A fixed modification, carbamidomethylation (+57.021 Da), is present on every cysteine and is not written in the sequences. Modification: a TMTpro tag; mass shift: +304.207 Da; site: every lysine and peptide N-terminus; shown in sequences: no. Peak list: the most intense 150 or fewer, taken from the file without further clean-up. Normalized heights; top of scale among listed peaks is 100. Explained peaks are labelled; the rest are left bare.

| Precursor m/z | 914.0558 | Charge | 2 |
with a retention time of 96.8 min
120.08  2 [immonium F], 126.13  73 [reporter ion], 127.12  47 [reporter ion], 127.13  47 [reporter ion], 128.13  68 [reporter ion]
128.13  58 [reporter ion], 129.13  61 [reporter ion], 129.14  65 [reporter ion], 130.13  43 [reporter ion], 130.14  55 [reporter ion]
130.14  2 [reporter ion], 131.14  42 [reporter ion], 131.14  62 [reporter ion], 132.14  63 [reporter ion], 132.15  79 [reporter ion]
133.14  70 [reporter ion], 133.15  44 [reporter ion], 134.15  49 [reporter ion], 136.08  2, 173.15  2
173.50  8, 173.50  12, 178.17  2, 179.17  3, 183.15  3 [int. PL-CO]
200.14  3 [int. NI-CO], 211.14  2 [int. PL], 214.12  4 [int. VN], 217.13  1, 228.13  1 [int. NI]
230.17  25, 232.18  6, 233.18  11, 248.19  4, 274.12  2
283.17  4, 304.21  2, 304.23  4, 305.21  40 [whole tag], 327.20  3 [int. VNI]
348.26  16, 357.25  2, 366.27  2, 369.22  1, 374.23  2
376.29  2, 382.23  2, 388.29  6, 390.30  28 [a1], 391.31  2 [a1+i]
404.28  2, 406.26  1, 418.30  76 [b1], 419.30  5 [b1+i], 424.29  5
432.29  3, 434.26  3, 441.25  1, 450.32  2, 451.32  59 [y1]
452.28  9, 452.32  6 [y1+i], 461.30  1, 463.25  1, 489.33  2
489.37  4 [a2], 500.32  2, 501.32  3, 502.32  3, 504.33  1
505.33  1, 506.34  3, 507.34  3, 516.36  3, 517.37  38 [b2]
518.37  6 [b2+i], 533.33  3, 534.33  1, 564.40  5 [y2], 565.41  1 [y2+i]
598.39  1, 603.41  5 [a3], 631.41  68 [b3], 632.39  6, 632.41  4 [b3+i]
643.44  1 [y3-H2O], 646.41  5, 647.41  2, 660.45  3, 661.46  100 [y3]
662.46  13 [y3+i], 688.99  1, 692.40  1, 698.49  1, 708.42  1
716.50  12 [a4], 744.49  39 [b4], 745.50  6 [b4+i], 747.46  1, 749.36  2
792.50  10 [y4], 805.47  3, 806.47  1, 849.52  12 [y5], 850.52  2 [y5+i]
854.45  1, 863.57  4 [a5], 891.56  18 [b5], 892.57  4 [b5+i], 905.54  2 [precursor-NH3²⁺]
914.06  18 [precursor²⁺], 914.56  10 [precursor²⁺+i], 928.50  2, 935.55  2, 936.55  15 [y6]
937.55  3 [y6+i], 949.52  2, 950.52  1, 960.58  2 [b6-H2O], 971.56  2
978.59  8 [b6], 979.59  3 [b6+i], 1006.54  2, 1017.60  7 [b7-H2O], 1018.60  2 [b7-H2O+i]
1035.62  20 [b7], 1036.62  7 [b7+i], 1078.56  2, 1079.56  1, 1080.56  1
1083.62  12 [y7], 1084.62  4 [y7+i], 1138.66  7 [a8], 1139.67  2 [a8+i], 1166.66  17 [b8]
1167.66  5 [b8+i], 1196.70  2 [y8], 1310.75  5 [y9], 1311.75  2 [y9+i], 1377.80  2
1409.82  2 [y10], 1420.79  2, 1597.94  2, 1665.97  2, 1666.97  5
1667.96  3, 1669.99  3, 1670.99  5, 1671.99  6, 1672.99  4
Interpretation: LVNIFSGMPLK
Est. probability: 0.99
Modifications: only the fixed ones
Molecular formula: C73[13C]14H145N15[15N]4O20S
Error: -0.8 ppm
Matched intensity: 87%
Cleavages seen: 10 of 10
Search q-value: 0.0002
Protein match: Exostosin-like 2 (Extl2, F7F8T0)
Precursor neutral mass: 1826.097 Da

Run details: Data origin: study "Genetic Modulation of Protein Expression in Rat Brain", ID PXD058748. Source organism: Rattus norvegicus. Recorded for this sample: material: whole brain. The digesting enzyme was trypsin. Fragmentation was carried out by HCD, with Orbitrap Fusion as the instrument.